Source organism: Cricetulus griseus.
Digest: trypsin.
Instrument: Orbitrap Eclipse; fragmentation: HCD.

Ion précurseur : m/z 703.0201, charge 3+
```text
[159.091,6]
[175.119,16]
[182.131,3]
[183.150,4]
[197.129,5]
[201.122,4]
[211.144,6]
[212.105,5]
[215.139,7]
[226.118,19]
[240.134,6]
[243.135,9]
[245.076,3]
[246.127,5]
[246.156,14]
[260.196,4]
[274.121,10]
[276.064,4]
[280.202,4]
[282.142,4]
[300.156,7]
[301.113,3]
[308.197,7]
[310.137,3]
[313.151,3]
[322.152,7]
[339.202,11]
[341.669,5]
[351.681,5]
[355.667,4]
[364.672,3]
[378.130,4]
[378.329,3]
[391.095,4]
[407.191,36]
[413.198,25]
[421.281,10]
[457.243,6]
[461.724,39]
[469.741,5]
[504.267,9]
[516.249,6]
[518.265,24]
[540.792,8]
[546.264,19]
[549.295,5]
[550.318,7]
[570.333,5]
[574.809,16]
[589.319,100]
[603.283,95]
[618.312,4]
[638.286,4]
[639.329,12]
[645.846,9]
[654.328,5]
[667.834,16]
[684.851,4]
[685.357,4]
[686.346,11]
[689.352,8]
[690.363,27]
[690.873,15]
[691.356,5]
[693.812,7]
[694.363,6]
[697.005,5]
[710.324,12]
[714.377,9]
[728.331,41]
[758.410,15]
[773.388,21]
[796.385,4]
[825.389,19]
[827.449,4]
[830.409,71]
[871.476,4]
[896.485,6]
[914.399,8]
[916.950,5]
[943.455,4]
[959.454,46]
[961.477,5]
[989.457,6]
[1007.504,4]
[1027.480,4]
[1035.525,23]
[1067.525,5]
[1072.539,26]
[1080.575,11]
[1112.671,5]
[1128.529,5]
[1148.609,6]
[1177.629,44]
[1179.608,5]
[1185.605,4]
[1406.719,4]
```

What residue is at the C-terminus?
R, that is, arginine.

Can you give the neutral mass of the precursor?
Mass (neutral) 2106.038 Da, computed as (m/z − 1.00728) × 3.

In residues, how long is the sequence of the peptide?
Residue count: 21.

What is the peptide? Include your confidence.
PSHPPPDPPILEGAVGGNEAR
Confidence: almost certain

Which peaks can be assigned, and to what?
y1 175.119
int. PI-CO 183.150
int. PI 211.144
int. LE-CO 215.139
int. LE 243.135
y2 246.156
int. LEG-H2O 282.142
int. LEG 300.156
int. GNE 301.113
int. PPI 308.197
int. PPD 310.137
b3 322.152
y7++ 351.681
b7-H2O++ 355.667
b7++ 364.672
y9-NH3++ 407.191
b8++ 413.198
int. PPIL 421.281
b9++ 461.724
b10++ 518.265
y5 546.264
b11++ 574.809
y6 603.283
b12++ 639.329
b13++ 667.834
y14++ 690.363
b7-H2O 710.324
b7 728.331
y8 773.388
b8 825.389
y9 830.409
y10 959.454
b10 1035.525
y11 1072.539
b11 1148.609

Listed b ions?
b3, b7, b8, b9, b10, b11, b12 and b13.

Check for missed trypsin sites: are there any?
No missed sites.

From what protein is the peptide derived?
GTPase-activating protein and VPS9 domain-containing protein 1 (Gapvd1, A0A8C2QG51), residues 877 to 897.

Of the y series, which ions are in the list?
y1, y2, y5, y6, y7, y8, y9, y10, y11 and y14.